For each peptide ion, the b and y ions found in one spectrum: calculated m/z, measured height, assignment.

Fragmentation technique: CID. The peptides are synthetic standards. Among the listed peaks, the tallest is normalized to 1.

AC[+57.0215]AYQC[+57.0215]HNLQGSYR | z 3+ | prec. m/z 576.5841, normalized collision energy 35
175.119 (0.01) = y(1)
213.111 (0.01) = y(3)²⁺
232.075 (0.06) = b(2)
303.112 (0.04) = b(3)
305.651 (0.01) = y(5)²⁺
338.182 (0.01) = y(2)
362.193 (0.01) = y(6)²⁺
419.214 (0.01) = y(7)²⁺
425.214 (0.01) = y(3)
446.165 (0.01) = b(7)²⁺
466.175 (0.01) = b(4)
482.236 (0.06) = y(4)
487.744 (0.02) = y(8)²⁺
503.187 (0.01) = b(8)²⁺
559.729 (0.07) = b(9)²⁺
567.759 (0.12) = y(9)²⁺
594.234 (0.01) = b(5)
610.294 (0.06) = y(5)
623.758 (0.06) = b(10)²⁺
631.788 (0.06) = y(10)²⁺
652.269 (0.01) = b(11)²⁺
695.785 (0.01) = b(12)²⁺
713.320 (0.32) = y(11)²⁺
723.378 (0.01) = y(6)
748.839 (1.00) = y(12)²⁺
754.265 (0.01) = b(6)
777.317 (0.01) = b(13)²⁺
828.854 (0.01) = y(13)²⁺
837.421 (0.01) = y(7)
891.324 (0.01) = b(7)
974.480 (0.01) = y(8)
1005.367 (0.01) = b(8)
1118.451 (0.01) = b(9)
1134.511 (0.01) = y(9)

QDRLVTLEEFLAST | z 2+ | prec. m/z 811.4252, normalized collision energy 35
244.093 (0.01) = b(2)
278.135 (0.01) = y(3)
391.219 (0.02) = y(4)
400.194 (0.02) = b(3)
478.264 (0.01) = b(8)²⁺
513.278 (0.02) = b(4)
538.287 (0.04) = y(5)
542.785 (0.04) = b(9)²⁺
612.346 (0.19) = b(5)
616.320 (0.28) = b(10)²⁺
667.330 (0.06) = y(6)
672.862 (0.52) = b(11)²⁺
708.380 (1.00) = b(12)²⁺
713.394 (0.04) = b(6)
747.396 (0.01) = y(13)²⁺
751.896 (0.54) = b(13)²⁺
796.372 (0.09) = y(7)
826.478 (0.15) = b(7)
909.456 (0.02) = y(8)
955.521 (0.16) = b(8)
1010.504 (0.08) = y(9)
1084.563 (0.13) = b(9)
1109.573 (0.01) = y(10)
1222.656 (0.01) = y(11)
1231.632 (0.16) = b(10)
1344.716 (0.18) = b(11)
1378.758 (0.01) = y(12)
1415.753 (0.12) = b(12)
1493.785 (0.01) = y(13)

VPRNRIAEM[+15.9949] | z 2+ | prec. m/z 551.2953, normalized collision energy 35
166.053 (0.04) = y(1)
197.128 (0.01) = b(2)
295.096 (0.02) = y(2)
312.190 (0.11) = b(5)²⁺
318.163 (0.01) = y(5)²⁺
353.230 (0.04) = b(3)
366.133 (0.02) = y(3)
368.732 (0.04) = b(6)²⁺
375.184 (0.01) = y(6)²⁺
404.251 (0.12) = b(7)²⁺
453.235 (0.15) = y(7)²⁺
467.272 (0.05) = b(4)
468.772 (1.00) = b(8)²⁺
479.217 (0.05) = y(4)
501.761 (0.14) = y(8)²⁺
623.374 (0.05) = b(5)
635.318 (0.03) = y(5)
736.458 (0.01) = b(6)
749.361 (0.08) = y(6)
807.495 (0.01) = b(7)
905.462 (0.01) = y(7)
936.537 (0.04) = b(8)
1002.515 (0.01) = y(8)

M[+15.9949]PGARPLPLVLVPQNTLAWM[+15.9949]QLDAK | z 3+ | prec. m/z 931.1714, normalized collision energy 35
302.117 (0.01) = b(3)
333.177 (0.03) = y(3)
361.181 (0.01) = y(6)²⁺
370.200 (0.01) = b(7)²⁺
373.154 (0.01) = b(4)
418.726 (0.01) = b(8)²⁺
446.261 (0.01) = y(4)
454.221 (0.01) = y(7)²⁺
475.268 (0.08) = b(9)²⁺
524.802 (0.29) = b(10)²⁺
529.255 (0.01) = b(5)
546.281 (0.01) = y(9)²⁺
574.320 (0.04) = y(5)
581.344 (0.42) = b(11)²⁺
626.308 (0.01) = b(6)
630.878 (0.34) = b(12)²⁺
653.827 (0.01) = y(11)²⁺
679.405 (0.01) = b(13)²⁺
717.856 (0.01) = y(12)²⁺
721.355 (0.10) = y(6)
739.392 (0.03) = b(7)
743.434 (0.02) = b(14)²⁺
766.382 (1.00) = y(13)²⁺
800.456 (0.04) = b(15)²⁺
815.917 (0.09) = y(14)²⁺
850.979 (0.09) = b(16)²⁺
872.459 (0.03) = y(15)²⁺
907.434 (0.38) = y(7)
907.521 (0.38) = b(17)²⁺
921.993 (0.03) = y(16)²⁺
943.040 (0.05) = b(18)²⁺
949.529 (0.04) = b(9)
978.471 (0.16) = y(8)
978.535 (0.16) = y(17)²⁺
1048.597 (0.09) = b(10)
1083.603 (0.01) = y(19)²⁺
1091.555 (0.07) = y(9)
1109.597 (0.10) = b(20)²⁺
1161.681 (0.10) = b(11)
1192.603 (0.03) = y(10)
1210.180 (0.01) = y(21)²⁺
1260.750 (0.57) = b(12)
1274.209 (0.01) = y(23)²⁺
1306.646 (0.04) = y(11)
1357.802 (0.01) = b(13)
1434.705 (0.01) = y(12)
1485.861 (0.01) = b(14)
1531.757 (0.54) = y(13)
1599.904 (0.01) = b(15)
1630.826 (0.01) = y(14)
1743.910 (0.01) = y(15)

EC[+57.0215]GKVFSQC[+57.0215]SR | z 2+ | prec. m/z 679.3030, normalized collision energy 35
262.151 (0.03) = y(2)
290.081 (0.04) = b(2)
347.102 (0.01) = b(3)
361.171 (0.01) = b(6)²⁺
422.182 (0.09) = y(3)
442.208 (0.01) = y(7)²⁺
475.197 (0.05) = b(4)
506.256 (0.04) = y(8)²⁺
534.766 (0.19) = y(9)²⁺
550.240 (0.10) = y(4)
574.265 (0.13) = b(5)
592.247 (0.01) = b(10)²⁺
614.782 (0.42) = y(10)²⁺
637.272 (0.44) = y(5)
721.334 (0.06) = b(6)
784.341 (1.00) = y(6)
808.366 (0.02) = b(7)
883.409 (0.75) = y(7)
936.424 (0.02) = b(8)
1011.504 (0.04) = y(8)
1068.526 (0.14) = y(9)
1096.455 (0.01) = b(9)
1183.487 (0.03) = b(10)
1228.556 (0.01) = y(10)